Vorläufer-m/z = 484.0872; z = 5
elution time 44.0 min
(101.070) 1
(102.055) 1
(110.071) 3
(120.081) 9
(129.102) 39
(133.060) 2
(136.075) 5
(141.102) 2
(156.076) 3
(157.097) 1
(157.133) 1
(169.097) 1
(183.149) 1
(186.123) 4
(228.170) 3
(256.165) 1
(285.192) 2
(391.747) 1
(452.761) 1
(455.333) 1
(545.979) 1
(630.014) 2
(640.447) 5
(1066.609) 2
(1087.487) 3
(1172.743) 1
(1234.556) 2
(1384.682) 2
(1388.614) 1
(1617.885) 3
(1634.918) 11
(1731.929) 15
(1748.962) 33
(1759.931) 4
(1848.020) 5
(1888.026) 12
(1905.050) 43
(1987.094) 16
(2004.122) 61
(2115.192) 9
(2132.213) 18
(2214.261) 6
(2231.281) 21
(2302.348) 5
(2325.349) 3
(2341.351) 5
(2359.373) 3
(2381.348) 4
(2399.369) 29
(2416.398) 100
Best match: GKVKVGVNGFGRIGRLVTRAAFN - very likely
Chemical formula: C108H182N36O27; Monoisotopic mass: 2415.3975 Da; Intensity explained: 84%; Backbone bonds with an ion: 9 of 22; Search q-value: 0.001; From protein: Glyceraldehyde-3-phosphate dehydrogenase (GAPDH, P04406); Location: 2-24; Observed mass: 2415.400 Da; Residues the ladder does not order: G9-F22
Identified fragments:
(101.070) 1 "?"
(102.055) 1 "?"
(110.071) 3 "?"
(120.081) 9 "imm. F"
(129.102) 39 "internal VG-CO"
(133.060) 2 "y1"
(136.075) 5 "?"
(141.102) 2 "?"
(156.076) 3 "?"
(157.097) 1 "internal VG"
(157.133) 1 "?"
(169.097) 1 "b2-NH3"
(183.149) 1 "?"
(186.123) 4 "b2"
(228.170) 3 "internal KV"
(256.165) 1 "internal VGV"
(285.192) 2 "b3"
(391.747) 1 "b8²⁺"
(452.761) 1 "?"
(455.333) 1 "internal KVKV"
(545.979) 1 "?"
(630.014) 2 "?"
(640.447) 5 "?"
(1066.609) 2 "y20²⁺"
(1087.487) 3 "?"
(1172.743) 1 "?"
(1234.556) 2 "?"
(1384.682) 2 "?"
(1388.614) 1 "?"
(1617.885) 3 "y15-NH3"
(1634.918) 11 "y15"
(1731.929) 15 "y16-NH3"
(1748.962) 33 "y16"
(1759.931) 4 "?"
(1848.020) 5 "y17"
(1888.026) 12 "y18-NH3"
(1905.050) 43 "y18"
(1987.094) 16 "y19-NH3"
(2004.122) 61 "y19"
(2115.192) 9 "y20-NH3"
(2132.213) 18 "y20"
(2214.261) 6 "y21-NH3"
(2231.281) 21 "y21"
(2302.348) 5 "?"
(2325.349) 3 "?"
(2341.351) 5 "y22-H2O"
(2359.373) 3 "y22"
(2381.348) 4 "?"
(2399.369) 29 "?"
(2416.398) 100 "p"

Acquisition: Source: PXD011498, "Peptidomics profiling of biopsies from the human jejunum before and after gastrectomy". Biological source: Homo sapiens. Experimental condition: material: jejunum biopsy tissue; extract: peptides, guanidine HCl homogenate, acetonitrile precipitation, HLB solid phase extraction, reduced and alkylated. A protease was not used on the sample before the peptides were measured. The spectra were recorded on Q Exactive.